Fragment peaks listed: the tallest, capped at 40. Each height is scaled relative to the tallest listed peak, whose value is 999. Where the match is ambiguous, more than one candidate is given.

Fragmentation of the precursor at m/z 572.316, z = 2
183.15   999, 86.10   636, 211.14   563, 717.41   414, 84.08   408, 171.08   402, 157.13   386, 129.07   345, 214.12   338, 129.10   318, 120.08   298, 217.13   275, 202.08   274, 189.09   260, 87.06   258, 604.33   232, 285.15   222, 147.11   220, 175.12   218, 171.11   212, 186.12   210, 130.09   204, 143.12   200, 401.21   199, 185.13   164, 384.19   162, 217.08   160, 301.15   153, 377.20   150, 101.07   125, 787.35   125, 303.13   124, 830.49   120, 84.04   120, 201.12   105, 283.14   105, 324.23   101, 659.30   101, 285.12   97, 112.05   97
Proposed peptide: TDPLLVQTEK, 0.99
Mods: none
Chemical formula: C50H86N12O18
Matched intensity: 34%
Backbone bonds with an ion: 6 of 9
Protein match: Metallo-beta-lactamase superfamily protein (BG04_1822, A0A0B6AME2)
Position in protein: 51-60
Taxon: Priestia megaterium
Observed mass: 1142.617 Da
Labelled peaks: 147.11 y1, 377.20 y3, 604.33 y5, 717.41 y6, 830.49 y7, 217.08 b2, 129.10 y1-18, 130.09 y1-17, 189.09 a2, 324.23 internal PLL, 84.04 Imm-E-18, 84.08 Imm-K-17, 86.10 Imm-L/I, 101.07 Imm-Q

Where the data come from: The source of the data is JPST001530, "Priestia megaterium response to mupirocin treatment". Biological source: Priestia megaterium NBRC 15308 = ATCC 14581. Proteomic analysis of Priestia megaterium cells on a Q Exactive mass spectrometer. Conditions of this sample: strain: NBRC 15308 (ATCC 14581). Cleaved with trypsin. Acquired on Q Exactive.